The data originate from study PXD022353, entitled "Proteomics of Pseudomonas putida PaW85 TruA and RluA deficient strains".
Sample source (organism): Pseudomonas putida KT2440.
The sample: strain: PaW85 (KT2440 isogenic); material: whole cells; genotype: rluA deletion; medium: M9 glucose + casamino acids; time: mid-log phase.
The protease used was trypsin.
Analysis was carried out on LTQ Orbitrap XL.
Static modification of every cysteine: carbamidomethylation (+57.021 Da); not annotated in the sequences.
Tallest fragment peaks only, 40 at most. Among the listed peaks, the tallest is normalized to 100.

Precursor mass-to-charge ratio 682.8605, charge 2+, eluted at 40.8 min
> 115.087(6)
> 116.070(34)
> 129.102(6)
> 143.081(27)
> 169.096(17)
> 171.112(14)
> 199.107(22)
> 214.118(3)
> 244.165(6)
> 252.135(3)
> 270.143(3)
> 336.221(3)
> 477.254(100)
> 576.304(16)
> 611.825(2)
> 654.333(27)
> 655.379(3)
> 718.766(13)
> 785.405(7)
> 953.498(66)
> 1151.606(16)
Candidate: AAAPTPAASQSPAPK
Estimated confidence: 90%
Modified residues: none; Calculated monoisotopic mass: 1363.7096 Da; Precursor mass error: -2.3 ppm; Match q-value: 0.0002; Protein match: Protein-glutamate methylesterase/protein-glutamine glutaminase of group 1 operon (cheB1, Q88EW5); Protein positions: 168-182; Species: Pseudomonas putida; Neutral mass: 1363.706 Da; Residues whose order the peaks leave open: P4-T5, P6-A7, A8-A13, P14-K15
Fragment assignments:
244.17: y2
785.41: y8
953.50: y10
477.25: y10^2+
1151.61: y12
576.30: y12^2+
611.83: y13^2+
143.08: b2
214.12: b3
129.10: y1-18
115.09: a2
169.10: int(AP)
171.11: int(PT-28)
199.11: int(PT)
252.14: int(APT-18)
270.14: int(APT)